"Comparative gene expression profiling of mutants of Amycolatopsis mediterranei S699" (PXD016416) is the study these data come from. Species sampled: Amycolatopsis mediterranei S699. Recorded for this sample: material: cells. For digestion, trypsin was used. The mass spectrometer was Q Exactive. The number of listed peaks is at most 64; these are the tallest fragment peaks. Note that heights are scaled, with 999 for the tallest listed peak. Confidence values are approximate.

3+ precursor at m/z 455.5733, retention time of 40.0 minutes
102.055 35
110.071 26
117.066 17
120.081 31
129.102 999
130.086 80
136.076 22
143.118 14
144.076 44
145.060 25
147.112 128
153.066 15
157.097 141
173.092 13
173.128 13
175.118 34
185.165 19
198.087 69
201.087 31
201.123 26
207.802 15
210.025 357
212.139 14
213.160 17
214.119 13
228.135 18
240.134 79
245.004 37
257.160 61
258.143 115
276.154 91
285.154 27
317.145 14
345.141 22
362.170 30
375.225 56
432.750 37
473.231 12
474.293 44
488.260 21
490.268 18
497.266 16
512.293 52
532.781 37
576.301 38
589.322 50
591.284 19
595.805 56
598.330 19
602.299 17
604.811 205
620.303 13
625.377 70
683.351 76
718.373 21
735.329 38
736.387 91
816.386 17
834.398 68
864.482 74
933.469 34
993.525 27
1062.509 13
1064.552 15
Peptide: GVGSAEKFDVVEK [very high]
Mods: none; Molecular formula: C60H97N15O21; Precursor mass error: -0.2 ppm; Intensity explained: 64%; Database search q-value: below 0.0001; Source protein: Electron transfer flavoprotein alpha subunit (RAM_08405, A0A9R0NT91); Position in protein: 208-220; Taxon: Amycolatopsis mediterranei; Neutral mass: 1363.698 Da
Identified fragments: y1 at 147.112, y2 at 276.154, y3 at 375.225, y4 at 474.293, y5 at 589.322, y6 at 736.387, y7 at 864.482, y8 at 993.525, y8^2+ at 497.266, y9 at 1064.552, y9^2+ at 532.781, y10^2+ at 576.301, y11^2+ at 604.811, b2 at 157.097, b3 at 214.119, y1-17 at 130.086, y2-18 at 258.143, y6-18 at 718.373, y8-18^2+ at 488.260, y11-18^2+ at 595.805, a2 at 129.102, GS-28 internal at 117.066, GS internal at 145.060, AE-28 internal at 173.092, AE internal at 201.087, GSAE internal at 345.141, FDV internal at 362.170, KFDV internal at 490.268, E immonium at 102.055, F immonium at 120.081